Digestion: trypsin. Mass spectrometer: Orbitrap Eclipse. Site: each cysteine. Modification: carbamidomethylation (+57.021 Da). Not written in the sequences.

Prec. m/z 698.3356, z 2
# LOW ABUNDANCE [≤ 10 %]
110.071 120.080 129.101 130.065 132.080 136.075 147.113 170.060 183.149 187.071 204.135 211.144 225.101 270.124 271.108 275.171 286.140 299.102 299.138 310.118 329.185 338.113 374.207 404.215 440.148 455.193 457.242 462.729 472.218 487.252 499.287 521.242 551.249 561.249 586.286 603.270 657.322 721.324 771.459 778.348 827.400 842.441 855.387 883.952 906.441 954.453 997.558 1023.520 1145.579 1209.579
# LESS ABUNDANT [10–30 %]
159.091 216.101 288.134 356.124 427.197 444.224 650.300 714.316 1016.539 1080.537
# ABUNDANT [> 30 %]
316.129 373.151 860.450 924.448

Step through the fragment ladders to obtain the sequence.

The precursor at m/z 698.3356, charge 2+, has a neutral mass of 1394.657 Da.

From the C-terminus, the y series, with water plus one proton (19.018) as its origin:
y1 147.113: +128.095 = K
y2 204.135: +57.022 = G
y3 275.171: +71.036 = A
y4 404.215: +129.044 = E
y5 551.249: +147.034 = M(+15.99)
y6 714.316: +163.067 = Y
y7 827.400: +113.084 = L/I
y8 924.448: +97.048 = P
y9 1023.520: +99.072 = V
y10 1080.537: +57.017 = G
y11 1209.579: +129.042 = E
Gap from the last y ion to MH+: 186.08 = W

The b series goes from the N-terminus, and its starting value is a proton (1.007):
b2 316.129: +315.122 = tentatively E + W, order unknown
b3 373.151: +57.022 = G
b4 472.218: +99.067 = V

It matches WEGVPIYM(ox)EAGK, which is 1394.654 Da by calculation. The ladders do not distinguish L from I.

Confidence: 99%
Peak identities: y1-H2O 129.101; imm. Y 136.075; y1 147.113; imm. W 159.091; int(PI-CO) 183.149; int(EG) 187.071; y2 204.135; int(PI) 211.144; y3 275.171; int(EGV) 286.140; a2 288.134; b2 316.129; b3 373.151; int(PIY) 374.207; y4 404.215; int(YM(ox)E) 440.148; a4 444.224; y8 2+ 462.729; b4 472.218; y5-CH4SO 487.252; int(PIYM(ox)) 521.242; y5 551.249; y6 714.316; int(PIYM(ox)EA) 721.324; y7 827.400; y8-CH4SO 860.450; y8-H2O 906.441; y8 924.448; y10-CH4SO 1016.539; y9 1023.520; y10 1080.537; y11-CH4SO 1145.579; y11 1209.579